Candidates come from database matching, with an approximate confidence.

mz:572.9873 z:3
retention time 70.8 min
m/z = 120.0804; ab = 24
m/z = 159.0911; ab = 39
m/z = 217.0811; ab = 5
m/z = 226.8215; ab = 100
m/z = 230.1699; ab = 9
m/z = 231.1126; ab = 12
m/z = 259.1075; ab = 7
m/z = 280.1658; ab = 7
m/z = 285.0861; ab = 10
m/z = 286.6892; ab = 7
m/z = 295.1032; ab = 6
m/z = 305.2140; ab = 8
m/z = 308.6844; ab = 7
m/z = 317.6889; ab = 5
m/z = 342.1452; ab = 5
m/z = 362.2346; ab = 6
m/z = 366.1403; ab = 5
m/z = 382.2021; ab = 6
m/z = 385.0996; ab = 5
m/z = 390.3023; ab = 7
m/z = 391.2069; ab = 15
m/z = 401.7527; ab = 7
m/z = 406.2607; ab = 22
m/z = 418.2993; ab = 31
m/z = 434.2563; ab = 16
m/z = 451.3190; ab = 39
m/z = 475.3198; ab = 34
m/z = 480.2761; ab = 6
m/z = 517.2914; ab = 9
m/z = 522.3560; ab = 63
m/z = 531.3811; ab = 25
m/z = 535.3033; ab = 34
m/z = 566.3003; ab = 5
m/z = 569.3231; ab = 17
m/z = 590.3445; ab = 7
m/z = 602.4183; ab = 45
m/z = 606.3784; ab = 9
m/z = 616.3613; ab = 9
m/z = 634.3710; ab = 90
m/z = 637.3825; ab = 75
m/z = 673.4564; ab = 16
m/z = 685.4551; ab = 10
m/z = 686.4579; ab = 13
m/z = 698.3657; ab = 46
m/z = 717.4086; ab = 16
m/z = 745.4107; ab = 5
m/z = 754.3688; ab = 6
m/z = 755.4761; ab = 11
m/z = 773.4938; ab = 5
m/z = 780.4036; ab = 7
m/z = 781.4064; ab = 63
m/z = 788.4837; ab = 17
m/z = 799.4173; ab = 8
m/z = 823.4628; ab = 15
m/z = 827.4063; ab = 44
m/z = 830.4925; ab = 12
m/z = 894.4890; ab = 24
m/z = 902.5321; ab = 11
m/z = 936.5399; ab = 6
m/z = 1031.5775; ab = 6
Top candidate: (+304.21)-ETVM(+15.99)LWDAK(+304.21) [near certain, 99%]
Modifications: a TMTpro tag on the N-terminus, oxidation on M4 and a TMTpro tag on K9; Molecular formula: C65[13C]14H127N13[15N]4O22S; Error: -0.7 ppm; Backbone bonds with an ion: 8 of 8; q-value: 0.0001; Taxon: Bdellovibrio bacteriovorus
Fragment ions:
m/z = 120.0804; ab = 24; label = unassigned
m/z = 159.0911; ab = 39; label = imm W
m/z = 217.0811; ab = 5; label = unassigned
m/z = 226.8215; ab = 100; label = unassigned
m/z = 230.1699; ab = 9; label = unassigned
m/z = 231.1126; ab = 12; label = unassigned
m/z = 259.1075; ab = 7; label = unassigned
m/z = 280.1658; ab = 7; label = unassigned
m/z = 285.0861; ab = 10; label = unassigned
m/z = 286.6892; ab = 7; label = unassigned
m/z = 295.1032; ab = 6; label = unassigned
m/z = 305.2140; ab = 8; label = cleaved tag
m/z = 308.6844; ab = 7; label = unassigned
m/z = 317.6889; ab = 5; label = unassigned
m/z = 342.1452; ab = 5; label = unassigned
m/z = 362.2346; ab = 6; label = unassigned
m/z = 366.1403; ab = 5; label = unassigned
m/z = 382.2021; ab = 6; label = unassigned
m/z = 385.0996; ab = 5; label = unassigned
m/z = 390.3023; ab = 7; label = unassigned
m/z = 391.2069; ab = 15; label = unassigned
m/z = 401.7527; ab = 7; label = unassigned
m/z = 406.2607; ab = 22; label = a1
m/z = 418.2993; ab = 31; label = unassigned
m/z = 434.2563; ab = 16; label = b1
m/z = 451.3190; ab = 39; label = y1
m/z = 475.3198; ab = 34; label = unassigned
m/z = 480.2761; ab = 6; label = unassigned
m/z = 517.2914; ab = 9; label = b2-H2O
m/z = 522.3560; ab = 63; label = y2
m/z = 531.3811; ab = 25; label = unassigned
m/z = 535.3033; ab = 34; label = b2
m/z = 566.3003; ab = 5; label = unassigned
m/z = 569.3231; ab = 17; label = unassigned
m/z = 590.3445; ab = 7; label = unassigned
m/z = 602.4183; ab = 45; label = unassigned
m/z = 606.3784; ab = 9; label = a3
m/z = 616.3613; ab = 9; label = b3-H2O
m/z = 634.3710; ab = 90; label = b3
m/z = 637.3825; ab = 75; label = y3
m/z = 673.4564; ab = 16; label = unassigned
m/z = 685.4551; ab = 10; label = unassigned
m/z = 686.4579; ab = 13; label = unassigned
m/z = 698.3657; ab = 46; label = unassigned
m/z = 717.4086; ab = 16; label = b4-CH4SO
m/z = 745.4107; ab = 5; label = unassigned
m/z = 754.3688; ab = 6; label = unassigned
m/z = 755.4761; ab = 11; label = unassigned
m/z = 773.4938; ab = 5; label = unassigned
m/z = 780.4036; ab = 7; label = unassigned
m/z = 781.4064; ab = 63; label = b4
m/z = 788.4837; ab = 17; label = unassigned
m/z = 799.4173; ab = 8; label = unassigned
m/z = 823.4628; ab = 15; label = y4
m/z = 827.4063; ab = 44; label = unassigned
m/z = 830.4925; ab = 12; label = b5-CH4SO
m/z = 894.4890; ab = 24; label = b5
m/z = 902.5321; ab = 11; label = unassigned
m/z = 936.5399; ab = 6; label = y5
m/z = 1031.5775; ab = 6; label = unassigned

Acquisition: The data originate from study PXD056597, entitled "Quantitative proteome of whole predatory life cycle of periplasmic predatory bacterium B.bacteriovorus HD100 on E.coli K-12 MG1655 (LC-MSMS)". Sample organism: Bdellovibrio bacteriovorus HD100. The sample: strain: HD100 and K-12 MG1655; material: cell pellet; genotype: wild type; medium: Ca/HEPES buffer. Cleaved with trypsin. Spectra were acquired on Orbitrap Fusion Lumos.